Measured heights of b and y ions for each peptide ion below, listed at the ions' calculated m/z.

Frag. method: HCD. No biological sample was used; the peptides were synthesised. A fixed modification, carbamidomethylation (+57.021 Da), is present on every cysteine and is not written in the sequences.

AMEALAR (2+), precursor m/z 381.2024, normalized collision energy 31
175.119	15	y1+
203.085	23	b2+
215.642	1	y4++
246.156	7	y2+
280.164	1	y5++
332.127	3	b3+
345.684	4	y6++
359.240	14	y3+
403.165	1	b4+
430.277	37	y4+
516.249	1	b5+
559.320	100	y5+
587.286	1	b6+
690.360	7	y6+

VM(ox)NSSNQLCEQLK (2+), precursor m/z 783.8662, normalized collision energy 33
147.113	100	y1+
247.111	77	b2+
260.197	81	y2+
361.154	22	b3+
388.255	41	y3+
517.298	33	y4+

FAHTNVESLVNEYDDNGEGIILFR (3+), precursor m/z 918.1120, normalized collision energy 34
175.119	52	y1+
219.113	2	b2+
229.113	3	b4++
286.135	2	b5++
322.187	48	y2+
356.172	25	b3+
400.190	3	b7++
435.271	75	y3+
443.706	10	b8++
457.219	14	b4+
500.248	6	b9++
548.355	75	y4+
549.783	5	b10++
571.262	18	b5+
606.804	2	b11++
661.440	13	y5+
670.331	41	b6+
671.325	23	b12++
718.461	100	y6+
799.373	37	b7+
847.504	27	y7+
886.405	58	b8+
904.525	68	y8+
999.489	58	b9+
1018.568	51	y9+
1098.558	45	b10+
1133.595	58	y10+
1212.601	15	b11+
1248.622	87	y11+
1341.643	17	b12+
1411.685	51	y12+
1504.707	4	b13+
1540.728	14	y13+
1619.734	4	b14+
1654.771	24	y14+
1753.839	3	y15+

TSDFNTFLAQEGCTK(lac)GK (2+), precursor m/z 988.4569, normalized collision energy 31
147.113	49	y1+
189.087	21	b2+
204.134	62	y2+
304.114	97	b3+
404.250	100	y3+
451.182	16	b4+
505.298	52	y4+
565.225	26	b5+
666.273	22	b6+
722.350	24	y6+
813.341	23	b7+
836.904	23	y14++
851.393	1	y7+
926.425	3	b8+
979.451	10	y8+
1050.488	2	y9+
1254.564	3	b11+
1572.663	5	b14+

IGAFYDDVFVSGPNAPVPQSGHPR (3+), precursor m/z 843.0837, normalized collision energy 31
171.113	37	b2+
175.119	28	y1+
242.150	36	b3+
272.172	20	y2+
277.146	4	y5++
341.175	6	y6++
389.218	4	b4+
389.701	32	y7++
409.231	1	y3+
439.236	2	y8++
466.252	6	y4+
487.762	4	y9++
523.281	10	y10++
552.282	3	b5+
553.284	13	y5+
580.302	2	y11++
628.828	4	y12++
657.339	11	y13++
667.309	9	b6+
681.343	7	y6+
700.855	7	y14++
750.389	12	y15++
778.395	100	y7+
782.336	2	b7+
873.458	4	y17++
877.464	4	y8+
881.404	8	b8+
930.971	3	y18++
974.517	80	y9+
1028.472	7	b9+
1045.554	9	y10+
1070.016	3	y20++
1127.541	2	b10+
1143.551	4	y21++
1159.597	1	y11+
1179.069	3	y22++
1214.573	5	b11+
1256.649	4	y12+
1271.594	2	b12+
1313.671	6	y13+
1400.703	12	y14+
1482.690	1	b14+
1499.771	2	y15+
1745.908	2	y17+

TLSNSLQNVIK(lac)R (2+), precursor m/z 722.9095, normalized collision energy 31
175.119	100	y1+
215.139	56	b2+
302.171	15	b3+
375.235	27	y2+
415.248	6	y6++
416.214	1	b4+
488.319	45	y3+
503.246	12	b5+
515.306	1	y8++
587.388	27	y4+
616.330	1	b6+
701.430	44	y5+
829.489	81	y6+
942.573	21	y7+
957.500	1	b9+
1029.605	25	y8+
1143.648	18	y9+
1230.680	56	y10+

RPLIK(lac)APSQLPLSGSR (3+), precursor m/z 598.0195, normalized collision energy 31
175.119	100	y1+
260.148	5	y5++
262.151	2	y2+
308.674	20	y6++
319.172	3	y3+
340.726	10	b5++
365.216	5	y7++
367.245	1	b3+
376.245	6	b6++
406.204	11	y4+
424.771	2	b7++
468.287	4	b8++
480.329	5	b4+
519.289	21	y5+
521.288	8	y10++
616.341	98	y6+
680.445	14	b5+
729.425	12	y7+
737.443	1	b13++
751.482	40	b6+
809.470	1	b15++
857.484	4	y8+
935.567	4	b8+
944.516	4	y9+
1041.569	10	y10+
1063.626	18	b9+
1176.710	7	b10+

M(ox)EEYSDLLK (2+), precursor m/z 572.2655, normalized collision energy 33
147.113	67	y1+
260.197	100	y2+
277.085	5	b2+
373.281	3	y3+
434.227	3	y7++
575.340	3	y5+
738.403	4	y6+
867.446	8	y7+

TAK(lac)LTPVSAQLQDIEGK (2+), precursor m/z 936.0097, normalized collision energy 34
147.113	11	y1+
173.092	5	b2+
204.134	14	y2+
333.177	10	y3+
373.208	98	b3+
446.261	11	y4+
486.292	14	b4+
561.288	9	y5+
587.340	7	b5+
689.346	15	y6+
802.430	18	y7+
930.489	6	y8+
1001.526	8	y9+
1088.558	28	y10+
1187.627	6	y11+
1284.679	100	y12+
1385.727	27	y13+
1498.811	16	y14+

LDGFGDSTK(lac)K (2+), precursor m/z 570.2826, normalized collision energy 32
147.113	40	y1+
229.118	52	b2+
286.140	30	b3+
347.229	25	y2+
354.182	3	y6++
427.716	4	y7++
448.277	9	y3+
456.227	7	y8++
535.309	38	y4+
650.336	25	y5+
707.357	100	y6+
854.425	14	y7+
911.447	71	y8+
1026.474	60	y9+

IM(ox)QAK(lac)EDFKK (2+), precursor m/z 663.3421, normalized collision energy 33
147.113	69	y1+
261.127	58	b2+
275.208	23	y2+
389.185	25	b3+
422.276	24	y3+
460.222	20	b4+
537.303	23	y4+
606.800	55	y9++
666.346	52	y5+
866.462	66	y6+
937.499	93	y7+
1065.557	100	y8+

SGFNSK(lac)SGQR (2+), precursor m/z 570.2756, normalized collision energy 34
145.061	14	b2+
175.119	25	y1+
292.129	11	b3+
303.178	5	y2+
324.177	3	y5++
360.199	28	y3+
367.693	4	y6++
447.231	88	y4+
493.204	2	b5+
647.347	48	y5+
734.379	100	y6+
780.352	1	b7+

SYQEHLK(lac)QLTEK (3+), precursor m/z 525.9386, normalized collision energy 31
147.113	94	y1+
189.105	1	y3++
245.647	1	y4++
251.103	67	b2+
276.155	38	y2+
309.676	1	y5++
323.135	1	b5++
377.203	73	y3+
379.161	19	b3+
409.735	1	y6++
466.277	6	y7++
479.735	3	b7++
490.287	47	y4+
534.806	100	y8++
543.764	2	b8++
599.327	42	y9++
618.346	33	y5+
645.263	8	b5+
650.830	1	b10++
663.357	73	y10++
715.352	1	b11++
744.888	49	y11++
758.347	7	b6+
818.462	64	y6+
931.546	44	y7+
958.463	1	b7+
1068.605	7	y8+
1197.647	1	y9+